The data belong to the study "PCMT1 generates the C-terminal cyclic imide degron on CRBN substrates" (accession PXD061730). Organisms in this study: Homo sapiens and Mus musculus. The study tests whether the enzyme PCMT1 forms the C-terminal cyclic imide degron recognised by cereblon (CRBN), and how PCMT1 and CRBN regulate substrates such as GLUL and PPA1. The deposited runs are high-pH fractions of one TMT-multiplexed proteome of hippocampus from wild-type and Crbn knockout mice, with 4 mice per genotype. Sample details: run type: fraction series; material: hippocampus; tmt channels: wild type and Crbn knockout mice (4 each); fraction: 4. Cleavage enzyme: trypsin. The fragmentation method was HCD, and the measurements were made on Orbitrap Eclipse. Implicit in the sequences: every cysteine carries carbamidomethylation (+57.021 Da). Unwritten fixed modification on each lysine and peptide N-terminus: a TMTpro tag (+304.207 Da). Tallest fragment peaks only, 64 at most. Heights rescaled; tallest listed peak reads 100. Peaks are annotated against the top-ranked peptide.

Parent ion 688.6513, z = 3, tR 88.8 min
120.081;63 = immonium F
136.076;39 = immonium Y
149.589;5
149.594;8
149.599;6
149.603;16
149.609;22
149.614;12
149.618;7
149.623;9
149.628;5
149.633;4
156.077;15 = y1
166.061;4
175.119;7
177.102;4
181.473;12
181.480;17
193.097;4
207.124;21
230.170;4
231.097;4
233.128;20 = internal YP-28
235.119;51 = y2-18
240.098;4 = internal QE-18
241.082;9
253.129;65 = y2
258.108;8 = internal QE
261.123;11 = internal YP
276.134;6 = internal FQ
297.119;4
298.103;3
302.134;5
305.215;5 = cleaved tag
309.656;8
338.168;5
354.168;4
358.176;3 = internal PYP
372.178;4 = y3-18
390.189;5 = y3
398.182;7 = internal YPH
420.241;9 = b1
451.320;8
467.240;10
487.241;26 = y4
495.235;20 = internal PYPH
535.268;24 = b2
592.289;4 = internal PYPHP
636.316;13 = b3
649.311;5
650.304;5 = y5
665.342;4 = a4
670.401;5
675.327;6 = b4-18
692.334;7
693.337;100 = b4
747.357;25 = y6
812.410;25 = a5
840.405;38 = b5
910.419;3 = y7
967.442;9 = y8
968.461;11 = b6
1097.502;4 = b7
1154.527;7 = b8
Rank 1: DDTGFQEGYPYPHPH
Match probability: 99%
PTMs: only the fixed ones; Elemental formula: C88[13C]7H127N21[15N]2O29; Bonds covered: 14 of 14; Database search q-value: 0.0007; From protein: Large ribosomal subunit protein mL37 (Mrpl37, Q921S7); Residues: 275-289; Taxon: Mus musculus; Neutral mass: 2062.932 Da; Residues whose order the peaks leave open: none